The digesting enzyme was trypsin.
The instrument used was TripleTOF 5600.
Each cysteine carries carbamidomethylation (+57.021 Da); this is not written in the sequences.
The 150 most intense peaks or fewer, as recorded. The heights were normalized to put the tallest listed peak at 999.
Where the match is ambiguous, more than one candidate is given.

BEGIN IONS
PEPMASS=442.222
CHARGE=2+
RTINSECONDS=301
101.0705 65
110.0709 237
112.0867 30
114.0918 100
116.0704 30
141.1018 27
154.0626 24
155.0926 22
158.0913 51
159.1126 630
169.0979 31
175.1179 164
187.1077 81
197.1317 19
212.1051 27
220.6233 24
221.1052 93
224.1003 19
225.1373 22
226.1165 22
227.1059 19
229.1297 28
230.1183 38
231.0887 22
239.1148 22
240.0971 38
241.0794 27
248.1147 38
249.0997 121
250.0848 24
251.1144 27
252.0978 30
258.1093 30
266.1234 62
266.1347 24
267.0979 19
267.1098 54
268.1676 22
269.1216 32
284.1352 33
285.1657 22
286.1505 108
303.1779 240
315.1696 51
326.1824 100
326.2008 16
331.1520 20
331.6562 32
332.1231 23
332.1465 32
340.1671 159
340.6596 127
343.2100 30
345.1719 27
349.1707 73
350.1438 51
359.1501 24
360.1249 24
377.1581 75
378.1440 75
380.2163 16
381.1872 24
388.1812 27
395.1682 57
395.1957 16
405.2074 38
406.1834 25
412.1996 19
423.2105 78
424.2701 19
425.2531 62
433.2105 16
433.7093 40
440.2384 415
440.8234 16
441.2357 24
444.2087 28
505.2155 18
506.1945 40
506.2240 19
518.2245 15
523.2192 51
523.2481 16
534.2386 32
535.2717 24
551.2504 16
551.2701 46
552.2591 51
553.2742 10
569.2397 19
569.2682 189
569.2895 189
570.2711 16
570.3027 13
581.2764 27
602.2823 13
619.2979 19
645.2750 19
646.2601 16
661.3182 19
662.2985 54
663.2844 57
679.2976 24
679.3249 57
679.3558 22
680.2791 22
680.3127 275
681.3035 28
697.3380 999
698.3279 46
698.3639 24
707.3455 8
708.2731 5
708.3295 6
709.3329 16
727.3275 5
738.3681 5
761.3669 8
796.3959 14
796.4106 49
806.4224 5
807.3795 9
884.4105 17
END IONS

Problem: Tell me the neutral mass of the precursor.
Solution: 882.429 Da = 2 × (m/z − 1.00728).

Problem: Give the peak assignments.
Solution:
mz,ion
101.07,immonium Q
110.07,immonium H
112.09,immonium R-NH3
158.09,y1-NH3
159.11,a2
169.10,b2-H2O
175.12,y1
187.11,b2
230.12,internal-QE-CO
239.11,internal-EH-CO
240.10,internal-QE-H2O
249.10,internal-EH-H2O
258.11,internal-QE
266.12,internal-HQ
267.11,internal-EH
285.17,y2-H2O
286.15,y2-NH3
303.18,y2
315.17,b3
340.17,y5-H2O++
340.66,y5-NH3++
349.17,y5++
377.16,internal-QEH-H2O
395.17,internal-QEH
423.21,y3-NH3
433.21,precursor-H2O++
433.71,precursor-NH3++
440.24,y3
441.24,y3 iso1
444.21,b4
523.22,internal-QEHQ
551.27,y4-H2O
552.26,y4-NH3
553.27,a5
569.29,y4
570.30,y4 iso1
581.28,b5
679.32,y5-H2O
680.31,y5-NH3
697.34,y5
709.33,b6
796.41,y6

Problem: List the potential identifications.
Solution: SVQEHQR (almost certain)

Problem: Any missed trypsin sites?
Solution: No, none.

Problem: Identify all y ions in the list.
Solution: y1, y2, y3, y4, y5 and y6.